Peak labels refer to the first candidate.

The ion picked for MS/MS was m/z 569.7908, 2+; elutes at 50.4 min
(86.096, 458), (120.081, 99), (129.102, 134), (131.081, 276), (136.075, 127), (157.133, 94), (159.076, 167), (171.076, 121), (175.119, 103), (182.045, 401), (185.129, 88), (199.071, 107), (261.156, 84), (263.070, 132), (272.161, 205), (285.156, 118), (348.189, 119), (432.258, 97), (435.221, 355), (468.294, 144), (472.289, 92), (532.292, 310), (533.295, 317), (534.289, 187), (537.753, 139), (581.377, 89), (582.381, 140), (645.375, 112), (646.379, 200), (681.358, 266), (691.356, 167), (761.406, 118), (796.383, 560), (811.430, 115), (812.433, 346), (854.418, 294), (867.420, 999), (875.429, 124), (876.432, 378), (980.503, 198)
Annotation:
m/z 86.10: immonium L/I
m/z 120.08: immonium F
m/z 129.10: y1-H2O+
m/z 131.08: a2+
m/z 157.13: AI-CO internal
m/z 159.08: b2+
m/z 185.13: AI internal
m/z 261.16: y2+
m/z 272.16: b3+
m/z 348.19: y3+
m/z 435.22: y4+
m/z 534.29: y5+
m/z 681.36: y6+
m/z 796.38: y7+
m/z 867.42: y8+
m/z 980.50: y9+
Possible sequences:
1. SAIADFVSSNK	0.99
Formula: C49H79N13O18; Calculated mass: 1137.5666 Da; Matched intensity: 50%; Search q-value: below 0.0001; Neutral mass: 1137.567 Da; Stretches of unproven order: S1-A2, N10-K11

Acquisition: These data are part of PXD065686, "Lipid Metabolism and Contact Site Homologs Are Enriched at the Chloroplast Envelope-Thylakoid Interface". The biological source of the sample is Lathyrus oleraceus. Recorded for this sample: material: chloroplast membrane fraction; extract: sucrose gradient membrane fraction, in-gel tryptic digest. The proteins were cleaved with trypsin. Data acquired on Orbitrap Eclipse.